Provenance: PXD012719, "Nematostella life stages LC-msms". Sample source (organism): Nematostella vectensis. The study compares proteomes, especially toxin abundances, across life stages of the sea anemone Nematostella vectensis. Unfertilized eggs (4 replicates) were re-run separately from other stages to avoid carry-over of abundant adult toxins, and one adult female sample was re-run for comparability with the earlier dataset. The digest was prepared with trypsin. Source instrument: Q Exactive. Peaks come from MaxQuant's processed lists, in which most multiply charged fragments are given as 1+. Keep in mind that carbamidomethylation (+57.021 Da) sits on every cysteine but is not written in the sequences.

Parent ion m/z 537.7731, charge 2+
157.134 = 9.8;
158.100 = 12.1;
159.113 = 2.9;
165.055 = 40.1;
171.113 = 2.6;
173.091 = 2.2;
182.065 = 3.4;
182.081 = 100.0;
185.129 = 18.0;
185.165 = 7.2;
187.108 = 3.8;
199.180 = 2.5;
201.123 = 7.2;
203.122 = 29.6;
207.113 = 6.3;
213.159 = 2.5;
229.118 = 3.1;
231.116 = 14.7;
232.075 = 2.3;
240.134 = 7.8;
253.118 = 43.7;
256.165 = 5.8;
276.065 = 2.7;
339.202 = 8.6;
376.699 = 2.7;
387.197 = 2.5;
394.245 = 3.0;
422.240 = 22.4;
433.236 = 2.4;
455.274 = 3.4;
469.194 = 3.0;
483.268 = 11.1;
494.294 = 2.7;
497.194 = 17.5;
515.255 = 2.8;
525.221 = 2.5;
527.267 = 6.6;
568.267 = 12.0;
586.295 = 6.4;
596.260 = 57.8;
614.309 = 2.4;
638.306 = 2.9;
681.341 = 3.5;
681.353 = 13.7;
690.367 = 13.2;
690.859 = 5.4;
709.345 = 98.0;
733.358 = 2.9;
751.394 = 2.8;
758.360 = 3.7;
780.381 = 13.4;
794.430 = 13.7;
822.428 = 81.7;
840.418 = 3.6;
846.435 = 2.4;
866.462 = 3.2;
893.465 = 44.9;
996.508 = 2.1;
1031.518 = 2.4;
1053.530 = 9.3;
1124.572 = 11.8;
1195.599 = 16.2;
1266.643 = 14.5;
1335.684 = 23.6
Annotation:
| m/z | ion |
|---|---|
| 182.081 | y1 +Y |
| 253.118 | y2 +A |
| 422.240 | y7^2+ |
| 232.075 | b2 +AC |
| 497.194 | b4 +QH |
| 596.260 | b5 +V |
| 709.345 | b6 +I |
| 822.428 | b7 +L |
| 893.465 | b8 +A |
| 469.194 | a4 |
| 568.267 | a5 |
| 681.353 | a6 |
| 794.430 | a7 |
| 157.134 | internal-LA-CO |
| 185.129 | internal-LA |
| 185.165 | internal-VI-CO |
| 213.159 | internal-VI |
| 525.221 | internal-CQHV |
Top hit: ACQHVILAY
Chance of being right: 0.99
PTMs: only the fixed ones | Monoisotopic mass: 1073.5328 Da | Backbone bonds with an ion: 6 of 8 | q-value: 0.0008 | From protein: Vitellogenin (NEMVEDRAFT_v1g205229, A7S177) | Taxon: Nematostella vectensis | Measured neutral mass: 1073.532 Da | Specificity: one end was not made by the enzyme